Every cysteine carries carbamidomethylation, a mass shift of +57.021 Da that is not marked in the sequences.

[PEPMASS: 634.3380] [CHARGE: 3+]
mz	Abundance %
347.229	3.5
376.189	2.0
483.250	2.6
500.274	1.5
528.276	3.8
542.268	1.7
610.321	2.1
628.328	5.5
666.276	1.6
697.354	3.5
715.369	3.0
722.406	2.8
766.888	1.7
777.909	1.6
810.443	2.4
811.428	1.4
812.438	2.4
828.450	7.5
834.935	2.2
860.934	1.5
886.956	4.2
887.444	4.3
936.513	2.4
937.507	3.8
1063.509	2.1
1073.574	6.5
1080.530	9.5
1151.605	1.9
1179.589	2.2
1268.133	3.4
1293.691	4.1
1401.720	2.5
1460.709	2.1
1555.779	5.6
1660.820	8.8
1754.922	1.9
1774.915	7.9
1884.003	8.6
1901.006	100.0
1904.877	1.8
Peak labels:
y3 +LSK: 347.229
y6 +LFD: 722.406
y8 +DV: 936.513
y9 +H: 1073.574
y12 +QSL: 1401.720
y15^2 +LEE: 886.956
b4: 500.274
b5 +Q: 628.328
b6 +S: 715.369
b7 +L: 828.450
b8^2 +H: 483.250
b9 +D: 1080.530
b10 +V: 1179.589
b15: 1754.922
y9-18^2: 528.276
b5-18: 610.321
b6-18: 697.354
b7-18: 810.443
b7-17: 811.428
b9-17: 1063.509
a10: 1151.605
prec: 1901.006
LFD internal: 376.189
Interpretation: KLEEQSLHDVLFDLSK, probability 0.99
Mods: none | Chemical formula: C85H137N21O28 | Calculated monoisotopic mass: 1899.9942 Da | Intensity explained: 73% | Bond coverage: 10 of 15 | Observed mass: 1899.992 Da | Order taken from the database: L2-E4, L11-D13, L14-S15

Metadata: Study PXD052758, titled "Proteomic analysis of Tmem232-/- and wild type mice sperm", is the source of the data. Sample from Mus musculus. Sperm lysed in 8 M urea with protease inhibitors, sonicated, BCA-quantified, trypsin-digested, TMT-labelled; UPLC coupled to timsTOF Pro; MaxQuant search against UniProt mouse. Experimental condition: material: sperm from caudal epididymis; time: 8 weeks old; multiplexed genotypes: Tmem232 knockout and wild type. The peptides come from proteins digested with trypsin. The experiment used timsTOF Pro as its mass spectrometer. The software merged each recognised isotope cluster into one peak at charge 1.